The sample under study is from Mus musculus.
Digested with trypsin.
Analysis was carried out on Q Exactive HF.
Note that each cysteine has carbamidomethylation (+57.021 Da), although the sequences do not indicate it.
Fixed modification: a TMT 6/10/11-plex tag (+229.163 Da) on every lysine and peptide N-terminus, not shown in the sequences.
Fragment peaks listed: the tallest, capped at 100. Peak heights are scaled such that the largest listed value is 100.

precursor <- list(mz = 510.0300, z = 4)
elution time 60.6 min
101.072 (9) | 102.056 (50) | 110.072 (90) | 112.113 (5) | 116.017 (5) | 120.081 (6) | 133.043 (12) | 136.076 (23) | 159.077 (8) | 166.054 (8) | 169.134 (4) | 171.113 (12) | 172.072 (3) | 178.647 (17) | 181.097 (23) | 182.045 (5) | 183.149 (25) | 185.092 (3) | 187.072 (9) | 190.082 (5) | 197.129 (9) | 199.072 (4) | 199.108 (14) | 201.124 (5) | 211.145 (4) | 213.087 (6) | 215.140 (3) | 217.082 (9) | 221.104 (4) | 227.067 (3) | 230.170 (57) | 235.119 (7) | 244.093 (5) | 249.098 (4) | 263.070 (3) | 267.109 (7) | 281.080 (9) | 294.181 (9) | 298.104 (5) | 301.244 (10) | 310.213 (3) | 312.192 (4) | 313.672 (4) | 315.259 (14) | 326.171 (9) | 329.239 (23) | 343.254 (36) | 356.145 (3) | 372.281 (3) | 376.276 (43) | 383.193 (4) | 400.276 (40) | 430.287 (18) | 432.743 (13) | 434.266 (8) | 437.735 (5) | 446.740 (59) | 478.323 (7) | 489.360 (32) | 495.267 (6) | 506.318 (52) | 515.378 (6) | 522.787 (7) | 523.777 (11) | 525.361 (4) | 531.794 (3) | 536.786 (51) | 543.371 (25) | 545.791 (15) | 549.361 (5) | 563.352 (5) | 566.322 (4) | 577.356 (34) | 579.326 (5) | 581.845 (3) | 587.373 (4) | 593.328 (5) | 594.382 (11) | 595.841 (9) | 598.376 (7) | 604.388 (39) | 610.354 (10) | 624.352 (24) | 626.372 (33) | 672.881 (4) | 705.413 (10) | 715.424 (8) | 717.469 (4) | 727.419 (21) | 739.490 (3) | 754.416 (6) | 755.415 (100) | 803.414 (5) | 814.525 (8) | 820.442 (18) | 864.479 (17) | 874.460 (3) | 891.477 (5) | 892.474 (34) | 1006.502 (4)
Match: LYAQDADGCPIDIK, probability 0.90
Mass error: +12.5 ppm
Backbone bonds with an ion: 12 of 13
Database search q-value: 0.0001
Protein: Filamin-C (Flnc, Q8VHX6)
Location: 705-718
Organism: Mus musculus
Order taken from the database: G8-C9
Interpreted peaks: 101.07 is imm. Q; 133.04 is imm. C(cam); 136.08 is imm. Y; 230.17 is tag ion; 244.09 is int. ADG; 294.18 is y3-NH3²⁺; 315.26 is a1; 326.17 is int. PID; 343.25 is b1; 376.28 is y1; 478.32 is a2; 489.36 is y2; 506.32 is b2; 549.36 is a3; 577.36 is b3; 604.39 is y3; 705.41 is b4; 717.47 is y4; 803.41 is b5-NH3; 814.53 is y5; 820.44 is b5; 891.48 is b6; 1006.50 is b7